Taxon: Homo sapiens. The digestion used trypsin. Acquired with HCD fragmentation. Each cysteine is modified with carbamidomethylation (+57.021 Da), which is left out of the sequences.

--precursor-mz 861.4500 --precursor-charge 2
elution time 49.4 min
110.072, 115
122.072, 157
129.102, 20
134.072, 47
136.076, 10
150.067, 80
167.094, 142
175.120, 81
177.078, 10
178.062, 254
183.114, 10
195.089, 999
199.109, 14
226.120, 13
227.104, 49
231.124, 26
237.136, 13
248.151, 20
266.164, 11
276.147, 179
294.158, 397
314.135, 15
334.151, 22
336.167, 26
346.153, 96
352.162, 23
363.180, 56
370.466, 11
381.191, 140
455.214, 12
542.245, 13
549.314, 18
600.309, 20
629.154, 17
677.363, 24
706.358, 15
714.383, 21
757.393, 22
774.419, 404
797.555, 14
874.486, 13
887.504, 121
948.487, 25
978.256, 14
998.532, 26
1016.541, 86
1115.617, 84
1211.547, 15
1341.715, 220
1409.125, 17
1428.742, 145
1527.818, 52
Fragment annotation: 175.120 y_1 | 677.363 y_5 | 774.419 y_6 | 887.504 y_7 | 1016.541 y_8 | 1115.617 y_9 | 1341.715 y_11 | 1428.742 y_12 | 1527.818 y_13 | 195.089 b_2 | 294.158 b_3 | 381.191 b_4 | 706.358 b_7 | 948.487 b_9 | 757.393 y_6-NH3 | 998.532 y_8-H2O | 177.078 b_2-H2O | 276.147 b_3-H2O | 363.180 b_4-H2O | 167.094 a_2 | 266.164 a_3 | 199.109 int PQ(deam)-CO | 227.104 int PQ(deam) | 237.136 int HV | 314.135 int SPQ(deam) | 455.214 int PQ(deam)VE | 600.309 int PPYLE | 110.072 imm H | 136.076 imm Y
Hits:
  GHVSPQ(deam)VELPPYLER | 99%
Elemental formula: C78H120N20O24
Calculated mass: 1720.8784 Da
Precursor mass error: +4.1 ppm
Share of listed intensity explained: 79%
Protein match: WD and tetratricopeptide repeats protein 1 (WDTC1, Q8N5D0)
Residues: 350-364
Precursor neutral mass: 1720.885 Da
Order taken from the database: G1-H2, P5-Q6, P11-E14